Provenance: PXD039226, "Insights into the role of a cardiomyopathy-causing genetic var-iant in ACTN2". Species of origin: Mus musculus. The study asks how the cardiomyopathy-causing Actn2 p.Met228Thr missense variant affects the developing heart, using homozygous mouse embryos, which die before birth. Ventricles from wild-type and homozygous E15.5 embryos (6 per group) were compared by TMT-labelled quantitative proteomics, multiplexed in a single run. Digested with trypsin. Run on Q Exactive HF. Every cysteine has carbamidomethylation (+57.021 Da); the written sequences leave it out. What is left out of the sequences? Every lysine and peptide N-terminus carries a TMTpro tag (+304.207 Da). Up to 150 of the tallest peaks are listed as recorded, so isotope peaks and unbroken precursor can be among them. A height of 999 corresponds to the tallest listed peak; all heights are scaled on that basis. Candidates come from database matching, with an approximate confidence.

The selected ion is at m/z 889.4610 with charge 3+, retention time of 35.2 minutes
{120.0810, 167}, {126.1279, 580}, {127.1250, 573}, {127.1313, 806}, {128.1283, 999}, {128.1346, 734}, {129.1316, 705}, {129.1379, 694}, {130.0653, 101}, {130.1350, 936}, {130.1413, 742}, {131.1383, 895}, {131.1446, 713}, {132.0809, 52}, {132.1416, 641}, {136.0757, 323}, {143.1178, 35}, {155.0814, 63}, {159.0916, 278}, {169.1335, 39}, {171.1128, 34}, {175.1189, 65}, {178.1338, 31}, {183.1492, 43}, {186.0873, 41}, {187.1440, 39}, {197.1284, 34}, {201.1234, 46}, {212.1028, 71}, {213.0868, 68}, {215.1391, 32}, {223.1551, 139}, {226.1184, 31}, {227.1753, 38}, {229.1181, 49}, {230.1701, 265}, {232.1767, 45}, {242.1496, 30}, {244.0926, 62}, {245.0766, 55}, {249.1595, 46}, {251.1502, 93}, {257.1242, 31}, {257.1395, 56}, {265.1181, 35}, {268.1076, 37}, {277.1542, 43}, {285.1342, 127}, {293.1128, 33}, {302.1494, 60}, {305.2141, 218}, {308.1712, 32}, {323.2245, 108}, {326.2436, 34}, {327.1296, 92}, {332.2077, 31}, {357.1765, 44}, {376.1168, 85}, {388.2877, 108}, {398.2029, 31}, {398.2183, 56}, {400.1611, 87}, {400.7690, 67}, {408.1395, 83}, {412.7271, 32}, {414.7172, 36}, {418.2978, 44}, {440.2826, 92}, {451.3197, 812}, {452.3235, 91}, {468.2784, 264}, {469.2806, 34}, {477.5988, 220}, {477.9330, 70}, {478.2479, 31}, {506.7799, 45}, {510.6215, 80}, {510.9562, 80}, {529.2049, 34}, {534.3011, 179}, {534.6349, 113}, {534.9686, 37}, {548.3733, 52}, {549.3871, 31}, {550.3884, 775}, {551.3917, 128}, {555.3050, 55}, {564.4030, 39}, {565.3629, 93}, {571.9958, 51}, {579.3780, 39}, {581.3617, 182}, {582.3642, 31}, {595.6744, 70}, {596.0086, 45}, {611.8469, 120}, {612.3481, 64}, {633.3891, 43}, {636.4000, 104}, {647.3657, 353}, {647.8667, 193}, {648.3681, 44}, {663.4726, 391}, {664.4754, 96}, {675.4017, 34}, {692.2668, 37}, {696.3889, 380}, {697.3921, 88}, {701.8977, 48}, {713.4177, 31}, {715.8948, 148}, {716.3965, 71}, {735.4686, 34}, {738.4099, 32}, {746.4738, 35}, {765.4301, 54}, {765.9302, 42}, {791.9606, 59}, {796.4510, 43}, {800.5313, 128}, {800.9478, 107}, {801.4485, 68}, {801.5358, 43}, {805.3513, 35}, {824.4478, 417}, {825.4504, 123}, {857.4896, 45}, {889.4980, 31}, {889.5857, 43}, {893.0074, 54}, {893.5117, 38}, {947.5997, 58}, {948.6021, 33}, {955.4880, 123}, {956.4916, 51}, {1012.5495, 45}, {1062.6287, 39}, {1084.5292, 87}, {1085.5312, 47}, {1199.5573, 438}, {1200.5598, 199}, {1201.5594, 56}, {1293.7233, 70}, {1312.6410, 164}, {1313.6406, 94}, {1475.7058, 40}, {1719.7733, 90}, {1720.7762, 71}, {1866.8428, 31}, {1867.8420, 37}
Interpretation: YLDQMEDLYEDFHIVK
Reliability: 99%
Alternative assignments: -
Modifications: only the fixed ones | Molecular formula: C110[13C]14H186N22[15N]4O36S | Mass error: +0.6 ppm | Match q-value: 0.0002 | From protein: ATPase GET3 (Get3, O54984) | Protein positions: 302-317 | Order taken from the database: none
Marked peaks: immonium F at 120.08, reporter ion at 126.13, reporter ion at 127.13, reporter ion at 127.13, reporter ion at 128.13, reporter ion at 128.13, reporter ion at 129.13, reporter ion at 129.14, reporter ion at 130.14, reporter ion at 130.14, reporter ion at 131.14, reporter ion at 131.14, reporter ion at 132.14, immonium Y at 136.08, int(LD-CO) at 201.12, int(HI-CO) at 223.16, int(LD) at 229.12, int(DQ) at 244.09, int(ED) at 245.08, int(LY-CO) at 249.16, int(HI) at 251.15, int(FH-CO) at 257.14, int(YE-CO) at 265.12, int(LY) at 277.15, int(FH) at 285.13, int(YE) at 293.11, intact tag at 305.21, int(LDQ) at 357.18, int(MED) at 376.12, int(FHI) at 398.22, int(DFH) at 400.16, y4^2 at 400.77, int(YED) at 408.14, a1 at 440.28, y1 at 451.32, y1 M+1 at 452.32, b1 at 468.28, b1 M+1 at 469.28, int(EDFH) at 529.20, y2 at 550.39, y2 M+1 at 551.39, b2 at 581.36, b2 M+1 at 582.36, y3 at 663.47, y3 M+1 at 664.48, b3 at 696.39, b3 M+1 at 697.39, a4 at 796.45, y4 at 800.53, y4 M+1 at 801.54, b4 at 824.45, b4 M+1 at 825.45, y5 at 947.60, y5 M+1 at 948.60, b5 at 955.49, b5 M+1 at 956.49, y6 at 1062.63, b6 at 1084.53, b6 M+1 at 1085.53, b7 at 1199.56, b7 M+1 at 1200.56, b7 M+2 at 1201.56, b8 at 1312.64, b8 M+1 at 1313.64, b9 at 1475.71, b11 at 1719.77, b11 M+1 at 1720.78, b12 at 1866.84, b12 M+1 at 1867.84